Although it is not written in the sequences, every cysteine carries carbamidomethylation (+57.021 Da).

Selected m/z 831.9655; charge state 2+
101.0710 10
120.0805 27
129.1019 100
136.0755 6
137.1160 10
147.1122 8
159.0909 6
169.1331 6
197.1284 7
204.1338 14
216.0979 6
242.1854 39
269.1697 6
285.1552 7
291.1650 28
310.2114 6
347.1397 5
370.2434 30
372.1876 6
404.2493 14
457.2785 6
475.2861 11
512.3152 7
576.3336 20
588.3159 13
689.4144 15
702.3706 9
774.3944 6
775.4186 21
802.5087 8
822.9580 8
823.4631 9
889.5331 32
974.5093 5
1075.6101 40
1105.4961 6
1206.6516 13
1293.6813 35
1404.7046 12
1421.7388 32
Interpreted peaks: 129.1019 [y_1-H2O], 1075.6101 [y_10], 242.1854 [b_2], 1293.6813 [y_12], 1421.7388 [y_13], 889.5331 [y_9], 370.2434 [b_3], 291.1650 [y_3], 775.4186 [y_14 2+], 576.3336 [y_6], 689.4144 [y_7], 404.2493 [y_4], 204.1338 [y_2], 1206.6516 [y_11], 588.3159 [b_5], 1404.7046 [y_13-NH3], 475.2861 [y_5], 101.0710 [imm Q], 702.3706 [y_13-H2O 2+], 823.4631 [precursor-H2O 2+ iso1], 147.1122 [y_1], 822.9580 [precursor-H2O 2+], 216.0979 [internal-QS], 159.0909 [imm W], 774.3944 [b_6], 457.2785 [b_4], 974.5093 [b_8], 347.1397 [internal-QSM]
Proposed sequence: LKQSMWSLLTALSGK
Confidence: 0.99
Modified residues: none | Chemical formula: C75H127N19O21S | Share of listed intensity explained: 84% | Cleavages seen: 13 of 14 | Source protein: Condensin complex subunit 2 (NCAPH, Q15003) | Residues: 647-661 | Taxon: Homo sapiens | Neutral mass: 1661.916 Da | Order not fixed by the main ion series: S7-L8

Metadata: The specimen is from Homo sapiens. Sample conditions: extract: whole proteome; method: triplex SILAC (light/medium/heavy), basic reversed-phase fractionation, Q Exactive; silac mix: light lenalidomide 1 uM, medium lenalidomide 10 uM, heavy DMSO; fraction: 16. Peptides were produced with trypsin as the protease. Precursors were fragmented using HCD.